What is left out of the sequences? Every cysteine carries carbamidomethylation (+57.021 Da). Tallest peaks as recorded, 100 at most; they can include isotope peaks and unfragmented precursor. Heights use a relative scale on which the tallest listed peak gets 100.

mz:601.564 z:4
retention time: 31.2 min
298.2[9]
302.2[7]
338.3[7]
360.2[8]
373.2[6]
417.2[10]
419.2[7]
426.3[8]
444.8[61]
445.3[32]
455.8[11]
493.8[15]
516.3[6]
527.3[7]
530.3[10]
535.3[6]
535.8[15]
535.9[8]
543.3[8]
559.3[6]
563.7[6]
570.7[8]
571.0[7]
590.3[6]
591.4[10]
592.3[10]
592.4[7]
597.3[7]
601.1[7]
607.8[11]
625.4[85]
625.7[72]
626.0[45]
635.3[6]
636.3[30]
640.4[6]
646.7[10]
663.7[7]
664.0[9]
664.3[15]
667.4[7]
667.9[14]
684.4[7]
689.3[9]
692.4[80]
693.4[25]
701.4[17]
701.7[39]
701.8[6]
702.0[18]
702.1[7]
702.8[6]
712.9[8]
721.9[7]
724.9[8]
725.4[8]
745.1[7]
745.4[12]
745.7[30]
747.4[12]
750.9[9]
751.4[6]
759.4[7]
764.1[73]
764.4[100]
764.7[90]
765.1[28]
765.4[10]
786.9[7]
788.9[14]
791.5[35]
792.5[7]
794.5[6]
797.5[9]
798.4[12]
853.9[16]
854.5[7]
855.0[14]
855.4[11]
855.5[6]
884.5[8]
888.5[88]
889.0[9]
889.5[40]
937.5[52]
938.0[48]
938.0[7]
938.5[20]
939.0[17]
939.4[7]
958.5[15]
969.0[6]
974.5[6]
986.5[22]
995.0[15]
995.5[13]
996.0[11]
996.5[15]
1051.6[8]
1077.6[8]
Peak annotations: 591.4 is y5, 692.4 is y6, 791.5 is y7, 888.5 is y8, 444.8 is y8(2+), 667.4 is y12(2+), 724.9 is y13(2+), 788.9 is y14(2+), 853.9 is y15(2+), 889.0 is y16(2+), 937.5 is y17(2+), 625.4 is y17(3+), 995.0 is y18(2+), 1051.6 is y19(2+), 701.7 is y19(3+), 764.4 is y21(3+), 302.2 is b3, 530.3 is b5, 535.8 is b10(2+), 664.3 is b12(2+), 693.4 is y6+i, 792.5 is y7+i
Putative peptide: LGMLDPAEKDEKGMPVTARVVF, 0.99
Chemical formula: C106H175N27O32S2
Theoretical neutral mass: 2402.2338 Da
Explained intensity: 39%
Bonds covered: 14 of 21
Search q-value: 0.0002
Source protein: Peroxiredoxin-6 (PRDX6, P30041)
Species: Homo sapiens
Neutral mass: 2402.227 Da

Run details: Sample from Homo sapiens. The enzyme used for digestion was chymotrypsin. MS used: timsTOF Pro 2. Fragment m/z values are accurate only to about 0.5.